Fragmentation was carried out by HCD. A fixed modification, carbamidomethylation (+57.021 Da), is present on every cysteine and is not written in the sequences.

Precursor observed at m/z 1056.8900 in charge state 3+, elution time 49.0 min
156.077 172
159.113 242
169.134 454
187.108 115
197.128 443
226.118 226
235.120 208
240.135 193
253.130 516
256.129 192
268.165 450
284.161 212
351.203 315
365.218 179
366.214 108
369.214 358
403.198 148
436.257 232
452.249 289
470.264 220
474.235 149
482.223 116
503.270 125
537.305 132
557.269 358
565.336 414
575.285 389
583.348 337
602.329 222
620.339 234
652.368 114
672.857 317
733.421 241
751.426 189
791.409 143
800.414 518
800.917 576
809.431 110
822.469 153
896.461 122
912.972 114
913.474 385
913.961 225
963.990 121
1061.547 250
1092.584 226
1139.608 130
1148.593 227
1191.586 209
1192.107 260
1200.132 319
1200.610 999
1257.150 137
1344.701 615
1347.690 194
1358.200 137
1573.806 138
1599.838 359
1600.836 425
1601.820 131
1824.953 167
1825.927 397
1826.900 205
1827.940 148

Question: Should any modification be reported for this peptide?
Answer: Yes, specifically deamidation on Q16.

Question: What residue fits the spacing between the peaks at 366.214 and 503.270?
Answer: Difference 137.056, in line with histidine (H) (residue mass 137.059).

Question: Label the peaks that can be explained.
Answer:
ion	m/z
y1	156.077
y2	253.130
y3	366.214
y4	503.270
y9	1061.547
y10	1148.593
y12	1344.701
y12++	672.857
y15	1599.838
y15++	800.414
y17	1825.927
y17++	913.474
y18++	963.990
y23++	1200.610
y24++	1257.150
y26++	1358.200
b2	187.108
b3	284.161
b19	1824.953
y2-H2O	235.120
y8-NH3++	474.235
y15-H2O++	791.409
y23-H2O++	1191.586
y23-NH3++	1192.107
b4-H2O	365.218
b5-H2O	436.257
b6-H2O	537.305
b8-H2O	751.426
a2	159.113
VP-CO internal	169.134
VP internal	197.128
PAA internal	240.135
PGT internal	256.129
PVA internal	268.165
PVAT internal	369.214
PAAY internal	403.198
PGTPV internal	452.249
PVATT internal	470.264
PQ(+0.98)PGT internal	482.223
PAAYAT internal	575.285
PVATTL internal	583.348
y15++ isotope	800.917
y15 isotope	1600.836

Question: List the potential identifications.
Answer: SVPVATTLPAAYATPQ(+0.98)PGTPVSPVQYAHLPH
Match probability: 99%

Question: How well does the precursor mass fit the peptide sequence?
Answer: The expected m/z is 1056.8837, making the error +6.0 ppm.

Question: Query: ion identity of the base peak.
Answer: The peak at m/z 1200.610 comes from y23++, that is, the last 23 residues (PAAYATPQPGTPVSPVQYAHLPH), charge 2+.

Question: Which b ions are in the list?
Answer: b2, b3 and b19.